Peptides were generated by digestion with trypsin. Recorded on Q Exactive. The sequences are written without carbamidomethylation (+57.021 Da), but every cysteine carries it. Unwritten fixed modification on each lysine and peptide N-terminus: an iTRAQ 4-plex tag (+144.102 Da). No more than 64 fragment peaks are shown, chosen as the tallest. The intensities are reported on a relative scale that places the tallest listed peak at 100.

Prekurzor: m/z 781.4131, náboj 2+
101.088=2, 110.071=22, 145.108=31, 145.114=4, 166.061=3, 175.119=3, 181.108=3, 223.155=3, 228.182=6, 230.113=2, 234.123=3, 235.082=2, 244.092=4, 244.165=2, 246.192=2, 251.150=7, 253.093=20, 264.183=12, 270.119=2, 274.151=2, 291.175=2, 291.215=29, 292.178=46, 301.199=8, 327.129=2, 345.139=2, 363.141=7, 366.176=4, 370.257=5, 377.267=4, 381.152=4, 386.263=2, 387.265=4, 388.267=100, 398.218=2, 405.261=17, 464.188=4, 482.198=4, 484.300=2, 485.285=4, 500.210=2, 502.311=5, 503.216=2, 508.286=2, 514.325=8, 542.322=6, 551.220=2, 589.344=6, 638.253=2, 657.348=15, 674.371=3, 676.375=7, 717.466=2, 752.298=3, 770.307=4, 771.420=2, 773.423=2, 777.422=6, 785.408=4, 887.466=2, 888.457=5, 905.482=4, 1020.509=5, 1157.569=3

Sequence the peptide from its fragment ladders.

The precursor at m/z 781.4131 with charge 2+ has a neutral mass of 1560.812 Da.

y ladder, read from the C-terminal end, beginning with water plus a proton (19.018):
y1 291.215: +272.197 = K(+144.10)
y2 388.267: +97.052 = P
y3 502.311: +114.044 = N
y4 589.344: +87.033 = S
y5 676.375: +87.031 = S
y6 777.422: +101.047 = T
y7 905.482: +128.060 = Q
y8 1020.509: +115.027 = D
y9 1157.569: +137.060 = H
Subtracting the last y ion from MH+: 404.25 = possibly F + L/I, after taking off the terminal +144.10

Take a proton (1.007) as the start and read the b series from the N-terminus:
b1 292.178: +291.171 = F with the terminal +144.10
b2 405.261: +113.083 = L/I
b3 542.322: +137.061 = H
b4 657.348: +115.026 = D
b5 785.408: +128.060 = Q

The match is the peptide FIHDQTSSNPK. Its calculated mass is 1560.814 Da. The masses do not tell L from I, so that choice is not read from the ladders.

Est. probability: 0.99
Fragment matches:
388.267	y_2
292.178	b_1
145.108	intact tag
291.215	y_1
110.071	immonium H
253.093	int. HD
405.261	b_2
657.348	b_4
264.183	a_1
514.325	a_3
251.150	int. IH
676.375	y_5
542.322	b_3
777.422	y_6
589.344	y_4
1020.509	y_8
502.311	y_3
370.257	y_2-H2O
888.457	y_7-NH3
377.267	a_2
381.152	int. HDQ
244.092	int. DQ
785.408	b_5
366.176	int. IHD
905.482	y_7
485.285	y_3-NH3
482.198	int. HDQT
1157.569	y_9
223.155	int. IH-CO
345.139	int. DQT
887.466	y_7-H2O
484.300	y_3-H2O
327.129	int. DQT-H2O
230.113	int. QT